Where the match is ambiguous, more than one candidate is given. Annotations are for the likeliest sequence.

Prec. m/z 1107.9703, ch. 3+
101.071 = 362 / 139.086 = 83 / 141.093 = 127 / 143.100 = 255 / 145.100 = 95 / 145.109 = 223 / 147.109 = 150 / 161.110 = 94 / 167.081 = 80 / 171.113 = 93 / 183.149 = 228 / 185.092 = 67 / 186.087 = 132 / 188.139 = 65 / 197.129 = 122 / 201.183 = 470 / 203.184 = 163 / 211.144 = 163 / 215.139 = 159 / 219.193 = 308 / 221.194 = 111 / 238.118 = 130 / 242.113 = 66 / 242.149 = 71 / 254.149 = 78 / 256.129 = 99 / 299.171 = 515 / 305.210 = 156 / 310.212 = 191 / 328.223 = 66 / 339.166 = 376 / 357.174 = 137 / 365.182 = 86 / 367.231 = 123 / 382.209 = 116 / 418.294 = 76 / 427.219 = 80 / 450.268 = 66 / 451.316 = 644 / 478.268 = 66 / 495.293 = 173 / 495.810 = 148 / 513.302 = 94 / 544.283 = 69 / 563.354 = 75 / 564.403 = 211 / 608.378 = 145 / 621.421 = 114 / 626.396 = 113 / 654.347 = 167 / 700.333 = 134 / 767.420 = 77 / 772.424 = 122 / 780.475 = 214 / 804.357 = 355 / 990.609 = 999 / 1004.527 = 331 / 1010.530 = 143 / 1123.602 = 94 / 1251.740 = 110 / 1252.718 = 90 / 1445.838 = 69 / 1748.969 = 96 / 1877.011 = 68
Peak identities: [(451.316, "y1 +K(+304.21)"), (564.403, "y2 +L"), (780.475, "y4 +SE"), (990.609, "y6 +PL"), (495.810, "y6++"), (1445.838, "y11"), (171.113, "b2 +LG"), (299.171, "b3 +Q"), (513.302, "b5 +LT"), (1251.740, "b11"), (1748.969, "b16"), (495.293, "b5-H2O"), (608.378, "b6-H2O"), (238.118, "int(PSA-H2O)"), (256.129, "int(PSA)"), (310.212, "int(VPL)"), (328.223, "int(LTL)"), (357.174, "int(QID)"), (427.219, "int(PLSE)"), (101.071, "imm Q"), (305.210, "tag ion")]
Peptide: LGQLTLIQIDRPLTADQPSATVPLSELK(+304.21) [probable]
Mods: an iTRAQ 8-plex tag on K28; Elemental formula: C141[13C]7H253N38[15N]O46; Monoisotopic mass: 3320.8862 Da; Error: +0.9 ppm; Bond coverage: 10 of 27; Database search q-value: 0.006; From protein: Collagen-like protein (MAE_28060, B0JJI6); Taxon: Microcystis aeruginosa; Precursor neutral mass: 3320.889 Da

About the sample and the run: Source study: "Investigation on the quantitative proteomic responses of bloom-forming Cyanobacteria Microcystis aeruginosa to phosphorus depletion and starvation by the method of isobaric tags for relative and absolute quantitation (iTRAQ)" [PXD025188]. The sample was prepared from Microcystis aeruginosa. Experimental condition: strain: FACHB-905; material: cells; medium: BG-11 with varied phosphorus; time: 7 days; mixed conditions: phosphorus 5.4 mg/L (2 replicates), 0.054 mg/L (3 replicates), 0 mg/L (3 replicates); fraction: SCX fraction 5. The enzyme used for digestion was trypsin. Run on Q Exactive HF, fragmented with HCD.